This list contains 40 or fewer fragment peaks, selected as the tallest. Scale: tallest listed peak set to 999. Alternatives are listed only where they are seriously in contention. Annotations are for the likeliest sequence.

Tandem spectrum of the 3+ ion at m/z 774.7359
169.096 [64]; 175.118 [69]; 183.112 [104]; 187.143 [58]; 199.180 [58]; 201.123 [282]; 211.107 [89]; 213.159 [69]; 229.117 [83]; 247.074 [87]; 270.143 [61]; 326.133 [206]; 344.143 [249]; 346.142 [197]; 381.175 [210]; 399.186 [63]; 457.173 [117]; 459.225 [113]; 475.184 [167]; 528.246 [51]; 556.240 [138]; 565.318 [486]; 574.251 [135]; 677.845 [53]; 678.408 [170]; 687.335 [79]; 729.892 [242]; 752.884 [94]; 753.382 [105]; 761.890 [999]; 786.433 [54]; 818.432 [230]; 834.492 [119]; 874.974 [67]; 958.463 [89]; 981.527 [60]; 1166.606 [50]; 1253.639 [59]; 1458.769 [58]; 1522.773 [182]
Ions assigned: y1+ +R 175.118, y5+ 565.318, y6+ +L 678.408, y8+ +GV 834.492, y9+ +M(+15.99) 981.527, y11+ +GQ 1166.606, y12+ +S 1253.639, y13++ +T 677.845, y15+ +PA 1522.773, y15++ 761.890, y16++ +I 818.432, y17++ +I 874.974, b2+ +EV 229.117, b3+ +D 344.143, b4+ +M 475.184, b5+ +V 574.251, b6+ +I 687.335, y15-CH4SO+ 1458.769, y15-CH4SO++ 729.892, y15-H2O++ 752.884, y15-NH3++ 753.382, y16-CH4SO++ 786.433, b2-H2O+ 211.107, b3-H2O+ 326.133, b4-H2O+ 457.173, b5-H2O+ 556.240, a2+ 201.123, int(PA) 169.096, int(VI) 213.159, int(DM) 247.074, int(PAT) 270.143, int(VDM) 346.142, int(DMVI) 459.225
Possible sequences:
- EVDMVIIPATSGQM(+15.99)GVLPGHVR (prob. 0.99)
Molecular formula: C100H168N28O31S2
Calculated mass: 2321.1872 Da
Precursor mass error: -0.6 ppm
Cleavages seen: 14 of 21
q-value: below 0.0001
Source protein: ATP synthase F1 complex delta/epsilon subunit N-terminal domain-containing protein (Mp_7g19560, A0AAF6C1H2)
Protein positions: 94-115
Taxon: Marchantia polymorpha
Stretches of unproven order: E1-V2, P8-A9, G12-Q13, G15-V16, P18-V21

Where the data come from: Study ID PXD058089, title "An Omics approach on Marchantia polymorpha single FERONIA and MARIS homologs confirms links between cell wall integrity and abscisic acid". The sample originates from Marchantia polymorpha. Conditions of this sample: run type: fraction series; material: thallus with rhizoids; pooled conditions: Tak-1, Tak-2, Mpfer-1, Mpmri-1; extract: strong cation exchange fractionation; fraction: SCX fraction 8. The proteins underwent trypsin digestion. The mass spectrometer used was Q Exactive Plus, with HCD as the fragmentation method.